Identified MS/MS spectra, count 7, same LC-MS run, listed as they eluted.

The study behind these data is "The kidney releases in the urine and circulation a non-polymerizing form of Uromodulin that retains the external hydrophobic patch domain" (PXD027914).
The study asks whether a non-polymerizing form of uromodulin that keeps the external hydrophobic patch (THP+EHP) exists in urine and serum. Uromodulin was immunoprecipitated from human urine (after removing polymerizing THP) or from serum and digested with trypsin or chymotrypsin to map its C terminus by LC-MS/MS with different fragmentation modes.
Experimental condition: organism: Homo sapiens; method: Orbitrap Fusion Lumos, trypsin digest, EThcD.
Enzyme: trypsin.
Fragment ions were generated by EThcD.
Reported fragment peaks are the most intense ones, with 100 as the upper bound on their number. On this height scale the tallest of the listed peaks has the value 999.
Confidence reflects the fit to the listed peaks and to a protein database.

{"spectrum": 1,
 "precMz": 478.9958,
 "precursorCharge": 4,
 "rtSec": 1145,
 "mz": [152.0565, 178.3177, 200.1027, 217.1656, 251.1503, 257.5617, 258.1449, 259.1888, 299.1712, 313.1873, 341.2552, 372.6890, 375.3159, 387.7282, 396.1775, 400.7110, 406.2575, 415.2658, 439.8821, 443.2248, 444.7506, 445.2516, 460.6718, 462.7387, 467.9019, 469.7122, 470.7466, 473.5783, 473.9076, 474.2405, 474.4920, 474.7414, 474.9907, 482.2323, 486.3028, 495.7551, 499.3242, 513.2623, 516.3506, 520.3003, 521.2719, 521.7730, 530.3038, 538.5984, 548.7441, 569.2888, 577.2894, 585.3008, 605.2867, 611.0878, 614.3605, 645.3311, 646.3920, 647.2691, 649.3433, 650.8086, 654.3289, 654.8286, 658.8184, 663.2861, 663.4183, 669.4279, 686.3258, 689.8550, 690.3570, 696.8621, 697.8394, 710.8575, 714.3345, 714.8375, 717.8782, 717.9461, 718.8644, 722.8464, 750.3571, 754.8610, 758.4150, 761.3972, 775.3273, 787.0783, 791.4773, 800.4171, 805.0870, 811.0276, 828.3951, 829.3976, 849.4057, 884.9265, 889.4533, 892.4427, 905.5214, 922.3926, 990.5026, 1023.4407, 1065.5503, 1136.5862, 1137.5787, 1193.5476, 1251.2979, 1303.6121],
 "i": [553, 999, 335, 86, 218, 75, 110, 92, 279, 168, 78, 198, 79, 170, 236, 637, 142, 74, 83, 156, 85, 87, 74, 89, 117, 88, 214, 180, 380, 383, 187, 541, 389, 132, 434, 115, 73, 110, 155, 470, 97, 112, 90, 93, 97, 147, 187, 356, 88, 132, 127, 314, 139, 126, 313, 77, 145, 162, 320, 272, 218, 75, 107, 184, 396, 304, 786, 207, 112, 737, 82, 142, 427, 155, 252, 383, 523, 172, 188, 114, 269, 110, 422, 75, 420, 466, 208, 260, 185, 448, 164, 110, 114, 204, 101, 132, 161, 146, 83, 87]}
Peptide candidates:
1) KATPAQM(+15.99)QTFQENFKK (confidence 0.99)
Bonds covered: 14 of 15; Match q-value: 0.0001
Peak labels: 470.75 y7^2+; 521.27 y8^2+; 585.30 y9^2+; 658.82 y10^2+; 722.85 y11^2+; 482.23 y11^3+; 259.19 z2; 406.26 z3; 520.30 z4; 649.34 z5; 462.74 z7^2+; 513.26 z8^2+; 577.29 z9^2+; 650.81 z10^2+; 714.84 z11^2+; 750.36 z12^2+; 849.41 z14^2+; 884.93 z15^2+; 299.17 b6^2+; 372.69 b7^2+; 217.17 c2; 415.27 c4; 486.30 c5; 614.36 c6; 761.40 c7; 889.45 c8; 990.50 c9; 495.76 c9^2+; 1137.58 c10; 569.29 c10^2+; 697.84 c12^2+; 754.86 c13^2+; 828.40 c14^2+; 892.44 c15^2+; 714.33 y11-17^2+; 474.49 parent-18^4+; 474.74 parent-17^4+; 200.10 internal-AQ; 474.99 parent-17^4+ 13C; 521.77 y8^2+ 13C
Likely interfering peptide: KVLGTFQNC(+57.02)ANGK, charge 3, m/z 479.58; its peaks: 341.26 b3; 499.32 b5; 646.39 b6; 663.29 y6

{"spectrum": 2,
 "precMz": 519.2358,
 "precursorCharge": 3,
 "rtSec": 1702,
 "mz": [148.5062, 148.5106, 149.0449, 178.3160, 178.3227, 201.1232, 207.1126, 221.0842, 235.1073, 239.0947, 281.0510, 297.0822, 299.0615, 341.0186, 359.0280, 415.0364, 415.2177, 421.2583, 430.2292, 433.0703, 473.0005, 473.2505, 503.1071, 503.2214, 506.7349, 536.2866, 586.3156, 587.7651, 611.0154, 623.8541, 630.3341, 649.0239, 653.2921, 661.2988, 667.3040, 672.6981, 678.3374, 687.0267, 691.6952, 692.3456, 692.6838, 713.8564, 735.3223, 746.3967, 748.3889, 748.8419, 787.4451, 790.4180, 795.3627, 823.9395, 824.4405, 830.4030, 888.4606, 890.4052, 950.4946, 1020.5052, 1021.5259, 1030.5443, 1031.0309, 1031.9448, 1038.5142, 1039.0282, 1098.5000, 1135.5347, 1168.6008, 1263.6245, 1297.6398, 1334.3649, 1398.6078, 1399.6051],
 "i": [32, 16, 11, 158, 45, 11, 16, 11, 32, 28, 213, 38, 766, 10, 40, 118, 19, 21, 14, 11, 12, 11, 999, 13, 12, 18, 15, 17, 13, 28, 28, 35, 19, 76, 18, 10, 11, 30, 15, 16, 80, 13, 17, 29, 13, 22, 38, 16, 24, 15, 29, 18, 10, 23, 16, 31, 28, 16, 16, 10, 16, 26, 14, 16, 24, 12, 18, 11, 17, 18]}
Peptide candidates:
1) AYFYAEQAHDGQR (confidence 0.90)
Bonds covered: 6 of 12; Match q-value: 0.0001
Peak labels: 587.77 y10^2+; 661.30 y11^2+; 667.30 z6; 795.36 z7; 653.29 z11^2+; 235.11 b2; 890.41 c7; 1098.50 c9; 1398.61 c12; 207.11 a2; 1399.61 c12 13C

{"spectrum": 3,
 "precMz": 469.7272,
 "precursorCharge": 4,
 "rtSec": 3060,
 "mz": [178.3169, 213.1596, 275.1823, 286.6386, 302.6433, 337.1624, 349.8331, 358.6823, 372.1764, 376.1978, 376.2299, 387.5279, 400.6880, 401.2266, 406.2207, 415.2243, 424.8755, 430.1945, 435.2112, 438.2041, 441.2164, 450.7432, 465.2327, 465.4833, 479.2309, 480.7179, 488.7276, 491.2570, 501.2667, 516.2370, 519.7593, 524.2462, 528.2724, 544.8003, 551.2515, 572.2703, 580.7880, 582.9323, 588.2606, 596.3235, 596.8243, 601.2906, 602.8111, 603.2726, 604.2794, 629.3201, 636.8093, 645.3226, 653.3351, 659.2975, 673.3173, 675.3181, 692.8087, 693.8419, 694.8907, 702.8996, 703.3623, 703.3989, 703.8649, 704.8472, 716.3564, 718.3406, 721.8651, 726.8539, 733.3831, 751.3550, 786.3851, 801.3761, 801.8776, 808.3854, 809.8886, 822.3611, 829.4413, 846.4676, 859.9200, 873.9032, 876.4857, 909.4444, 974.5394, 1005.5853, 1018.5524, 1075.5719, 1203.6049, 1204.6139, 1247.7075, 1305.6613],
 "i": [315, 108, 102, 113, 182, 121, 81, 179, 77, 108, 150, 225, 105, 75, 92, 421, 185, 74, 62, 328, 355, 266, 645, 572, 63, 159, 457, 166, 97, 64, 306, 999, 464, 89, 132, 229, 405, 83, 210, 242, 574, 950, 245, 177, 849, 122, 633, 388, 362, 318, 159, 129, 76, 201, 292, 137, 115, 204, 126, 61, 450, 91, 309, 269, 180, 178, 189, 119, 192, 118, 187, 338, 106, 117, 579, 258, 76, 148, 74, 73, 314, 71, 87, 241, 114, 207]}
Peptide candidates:
1) LHPQHPNVDYAYYMK (confidence 0.99)
Bonds covered: 7 of 14; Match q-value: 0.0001
Peak labels: 441.22 y3; 604.28 y4; 302.64 y4^2+; 675.32 y5; 588.26 z4; 659.30 z5; 822.36 z6; 692.81 z11^2+; 519.76 b9^2+; 601.29 b10^2+; 636.81 b11^2+; 424.88 b11^3+; 718.34 b12^2+; 479.23 b12^3+; 528.27 c9^2+; 645.32 c11^2+; 726.85 c12^2+; 808.39 c13^2+; 873.90 c14^2+

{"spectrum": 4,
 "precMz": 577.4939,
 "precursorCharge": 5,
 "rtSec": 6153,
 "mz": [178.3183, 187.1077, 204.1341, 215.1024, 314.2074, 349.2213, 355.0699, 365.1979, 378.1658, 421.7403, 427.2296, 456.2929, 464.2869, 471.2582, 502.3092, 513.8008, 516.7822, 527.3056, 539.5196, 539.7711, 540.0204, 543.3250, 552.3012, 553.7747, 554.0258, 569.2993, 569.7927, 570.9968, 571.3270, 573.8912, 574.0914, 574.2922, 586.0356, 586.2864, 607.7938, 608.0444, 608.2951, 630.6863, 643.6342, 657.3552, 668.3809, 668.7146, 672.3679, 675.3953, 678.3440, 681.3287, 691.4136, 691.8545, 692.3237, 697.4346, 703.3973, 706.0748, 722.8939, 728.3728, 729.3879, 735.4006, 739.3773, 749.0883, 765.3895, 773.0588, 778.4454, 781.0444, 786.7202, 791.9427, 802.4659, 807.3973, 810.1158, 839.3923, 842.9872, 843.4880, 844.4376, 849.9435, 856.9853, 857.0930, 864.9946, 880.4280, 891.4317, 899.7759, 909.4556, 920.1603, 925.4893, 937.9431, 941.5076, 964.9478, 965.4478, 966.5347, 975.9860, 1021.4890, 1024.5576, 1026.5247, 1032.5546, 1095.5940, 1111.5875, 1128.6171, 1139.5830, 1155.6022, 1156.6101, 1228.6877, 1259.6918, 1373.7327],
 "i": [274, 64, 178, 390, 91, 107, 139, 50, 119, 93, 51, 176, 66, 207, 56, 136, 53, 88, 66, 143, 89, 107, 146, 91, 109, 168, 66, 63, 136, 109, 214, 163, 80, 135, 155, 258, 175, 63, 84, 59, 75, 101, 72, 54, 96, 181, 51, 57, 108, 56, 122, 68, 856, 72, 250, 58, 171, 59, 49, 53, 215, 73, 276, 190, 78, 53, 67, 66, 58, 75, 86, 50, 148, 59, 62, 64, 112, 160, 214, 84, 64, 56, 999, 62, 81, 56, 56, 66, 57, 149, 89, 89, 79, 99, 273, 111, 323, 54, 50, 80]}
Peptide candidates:
1) IGEQLSALHHDHAEGFDALLGESPAIR (confidence 0.99)
Bonds covered: 13 of 26; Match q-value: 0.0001
Peak labels: 456.29 y4; 543.33 y5; 672.37 y6; 729.39 y7; 365.20 y7^2+; 421.74 y8^2+; 513.80 y10^2+; 527.31 z5; 765.39 z15^2+; 891.43 z17^2+; 899.78 z25^3+; 964.95 b18^2+; 643.63 b18^3+; 1021.49 b19^2+; 681.33 b19^3+; 781.04 b22^3+; 966.53 c9; 552.30 c10^2+; 678.34 c12^2+; 880.43 c16^2+; 937.94 c17^2+; 786.72 c22^3+; 909.46 c26^3+; 657.36 z6+1; 573.89 parent-18^5+; 574.09 parent-17^5+; 574.29 parent-17^5+ 13C; 965.45 b18^2+ 13C
Likely interfering peptide: DVYSNIFLGK, charge 2, m/z 578.31; its peaks: 204.13 y2; 215.10 b2; 378.17 b3; 464.29 y4; 691.41 y6; 692.32 b6; 778.45 y7; 839.39 b7; 941.51 y8

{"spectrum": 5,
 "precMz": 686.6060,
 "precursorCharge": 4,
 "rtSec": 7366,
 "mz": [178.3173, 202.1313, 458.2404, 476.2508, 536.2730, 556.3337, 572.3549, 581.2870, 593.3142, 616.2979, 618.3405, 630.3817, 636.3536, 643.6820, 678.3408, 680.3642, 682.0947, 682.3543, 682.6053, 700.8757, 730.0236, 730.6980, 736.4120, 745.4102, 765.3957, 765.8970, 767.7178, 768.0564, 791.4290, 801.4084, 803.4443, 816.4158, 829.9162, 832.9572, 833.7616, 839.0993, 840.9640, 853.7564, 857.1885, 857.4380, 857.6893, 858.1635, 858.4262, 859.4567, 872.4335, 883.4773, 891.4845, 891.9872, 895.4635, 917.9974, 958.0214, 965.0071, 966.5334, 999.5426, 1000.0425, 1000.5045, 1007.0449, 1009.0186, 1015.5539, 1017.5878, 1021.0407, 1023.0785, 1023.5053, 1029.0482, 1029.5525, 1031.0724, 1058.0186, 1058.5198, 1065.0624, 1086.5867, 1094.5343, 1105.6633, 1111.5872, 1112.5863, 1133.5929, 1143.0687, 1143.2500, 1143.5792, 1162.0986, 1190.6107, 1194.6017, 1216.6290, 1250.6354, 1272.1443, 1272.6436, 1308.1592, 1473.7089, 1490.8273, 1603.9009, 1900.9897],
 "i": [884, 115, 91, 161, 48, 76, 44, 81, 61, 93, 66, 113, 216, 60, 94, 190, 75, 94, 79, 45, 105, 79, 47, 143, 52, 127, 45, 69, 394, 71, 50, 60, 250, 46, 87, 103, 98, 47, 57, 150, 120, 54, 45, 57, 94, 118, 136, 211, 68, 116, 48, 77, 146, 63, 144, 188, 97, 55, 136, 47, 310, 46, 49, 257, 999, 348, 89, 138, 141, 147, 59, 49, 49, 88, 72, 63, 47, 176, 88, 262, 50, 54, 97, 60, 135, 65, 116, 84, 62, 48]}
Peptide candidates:
1) LDLTLGDMIPEEERVVTISHGGYAK (confidence 0.99)
Bonds covered: 16 of 24; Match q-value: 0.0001
Peak labels: 1094.53 y20^2+; 730.02 y20^3+; 767.72 y21^3+; 801.41 y22^3+; 839.10 y23^3+; 202.13 z2; 616.30 z6; 816.42 z8; 636.35 z12^2+; 700.88 z13^2+; 765.40 z14^2+; 829.92 z15^2+; 1000.50 z18^2+; 1058.02 z19^2+; 1143.07 z21^2+; 833.76 z23^3+; 556.33 b5; 630.38 c6; 745.41 c7; 1086.59 c10; 1473.71 c13; 965.01 c17^2+; 1065.06 c19^2+; 1133.59 c20^2+; 1162.10 c21^2+; 1190.61 c22^2+; 1272.14 c23^2+; 458.24 y9-18^2+; 572.35 c5-1; 682.35 parent-17^4+; 682.61 parent-17^4+ 13C; 768.06 y21^3+ 13C; 1058.52 z19^2+ 13C; 1272.64 c23^2+ 13C

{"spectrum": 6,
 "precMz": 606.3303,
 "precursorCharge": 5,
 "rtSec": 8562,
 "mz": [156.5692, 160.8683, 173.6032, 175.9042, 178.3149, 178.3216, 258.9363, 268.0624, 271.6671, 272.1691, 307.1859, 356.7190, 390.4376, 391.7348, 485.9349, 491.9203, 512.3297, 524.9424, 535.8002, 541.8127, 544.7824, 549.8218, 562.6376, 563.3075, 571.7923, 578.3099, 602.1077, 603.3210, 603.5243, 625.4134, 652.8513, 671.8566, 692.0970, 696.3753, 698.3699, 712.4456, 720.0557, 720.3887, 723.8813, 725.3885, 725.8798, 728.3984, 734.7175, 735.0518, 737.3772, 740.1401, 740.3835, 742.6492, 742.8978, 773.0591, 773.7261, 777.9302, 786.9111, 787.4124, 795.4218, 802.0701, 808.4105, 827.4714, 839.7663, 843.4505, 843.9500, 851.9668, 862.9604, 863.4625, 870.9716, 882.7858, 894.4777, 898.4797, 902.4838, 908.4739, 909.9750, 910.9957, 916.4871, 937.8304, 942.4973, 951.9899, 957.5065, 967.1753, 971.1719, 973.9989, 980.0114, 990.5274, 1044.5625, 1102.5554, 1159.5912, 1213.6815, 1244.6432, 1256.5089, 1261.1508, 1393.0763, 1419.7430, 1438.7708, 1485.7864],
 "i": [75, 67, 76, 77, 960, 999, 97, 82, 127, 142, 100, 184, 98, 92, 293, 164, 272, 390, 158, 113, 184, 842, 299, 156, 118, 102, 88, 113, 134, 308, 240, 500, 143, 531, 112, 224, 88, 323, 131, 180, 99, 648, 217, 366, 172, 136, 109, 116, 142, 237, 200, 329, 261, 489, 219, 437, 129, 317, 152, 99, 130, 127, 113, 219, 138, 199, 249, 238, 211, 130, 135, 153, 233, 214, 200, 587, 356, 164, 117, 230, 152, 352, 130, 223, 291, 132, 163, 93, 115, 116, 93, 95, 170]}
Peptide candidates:
1) LRPQLSDDKYAWVLEDGAELVANLRR (confidence 0.90)
Bonds covered: 18 of 25; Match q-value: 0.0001
Peak labels: 549.82 y10^2+; 671.86 y12^2+; 728.40 y13^2+; 485.93 y13^3+; 777.93 y14^2+; 870.97 y15^2+; 271.67 z4^2+; 307.19 z5^2+; 356.72 z6^2+; 541.81 z10^2+; 720.39 z13^2+; 862.96 z15^2+; 898.48 z16^2+; 980.01 z17^2+; 696.38 z18^3+; 734.72 z19^3+; 802.07 z21^3+; 839.77 z22^3+; 737.38 b12^2+; 491.92 b12^3+; 786.91 b13^2+; 524.94 b13^3+; 843.45 b14^2+; 562.64 b14^3+; 512.33 c4; 625.41 c5; 712.45 c6; 827.47 c7; 942.50 c8; 535.80 c9^2+; 652.85 c11^2+; 795.42 c13^2+; 851.97 c14^2+; 916.49 c15^2+; 974.00 c16^2+; 1102.56 c19^2+; 773.06 c20^3+; 957.51 c25^3+; 1438.77 y13-17; 735.05 z19^3+ 13C; 787.41 b13^2+ 13C; 843.95 b14^2+ 13C; 863.46 z15^2+ 13C

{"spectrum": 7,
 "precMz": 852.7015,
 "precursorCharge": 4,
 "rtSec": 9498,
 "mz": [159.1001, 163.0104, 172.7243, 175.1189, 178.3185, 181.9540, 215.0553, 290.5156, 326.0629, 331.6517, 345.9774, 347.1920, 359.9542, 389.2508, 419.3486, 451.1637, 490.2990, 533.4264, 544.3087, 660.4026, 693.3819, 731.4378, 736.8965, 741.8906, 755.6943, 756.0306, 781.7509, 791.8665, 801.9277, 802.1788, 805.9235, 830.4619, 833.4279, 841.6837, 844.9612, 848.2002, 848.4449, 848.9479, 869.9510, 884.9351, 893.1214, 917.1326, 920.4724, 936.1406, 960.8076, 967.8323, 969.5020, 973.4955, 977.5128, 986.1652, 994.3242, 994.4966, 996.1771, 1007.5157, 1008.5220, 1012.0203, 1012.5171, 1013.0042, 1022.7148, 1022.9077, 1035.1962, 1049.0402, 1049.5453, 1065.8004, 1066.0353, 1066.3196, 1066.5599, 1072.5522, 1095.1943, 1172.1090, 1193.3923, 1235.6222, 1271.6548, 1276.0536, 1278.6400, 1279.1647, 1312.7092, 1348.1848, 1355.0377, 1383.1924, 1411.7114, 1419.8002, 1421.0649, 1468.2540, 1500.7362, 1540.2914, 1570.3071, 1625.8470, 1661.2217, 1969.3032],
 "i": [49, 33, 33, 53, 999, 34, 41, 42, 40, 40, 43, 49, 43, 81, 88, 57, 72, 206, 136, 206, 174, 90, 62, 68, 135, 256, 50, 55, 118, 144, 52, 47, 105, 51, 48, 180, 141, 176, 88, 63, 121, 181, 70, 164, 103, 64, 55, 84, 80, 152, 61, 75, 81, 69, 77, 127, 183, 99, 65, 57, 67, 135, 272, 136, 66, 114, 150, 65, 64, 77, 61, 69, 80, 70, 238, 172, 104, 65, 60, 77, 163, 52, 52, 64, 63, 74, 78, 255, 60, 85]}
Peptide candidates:
1) EIM(+15.99)QHIAPLGPVYQAGTLSGNPLAMAAGLTTLR (confidence 0.90)
Bonds covered: 14 of 32; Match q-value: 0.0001
Peak labels: 175.12 y1; 389.25 y3; 490.30 y4; 660.40 y6; 731.44 y7; 693.38 y14^2+; 736.90 y15^2+; 159.10 z1; 1312.71 z13; 1172.11 z24^2+; 1049.55 b9; 1012.02 b19^2+; 1066.56 c9; 741.89 c13^2+; 805.92 c14^2+; 869.95 c16^2+; 920.47 c17^2+; 1049.04 c20^2+; 1383.19 c27^2+; 1411.71 c28^2+; 1468.25 c29^2+; 1625.85 c32^2+; 848.20 parent-18^4+; 848.44 parent-17^4+; 1012.52 b19^2+ 13C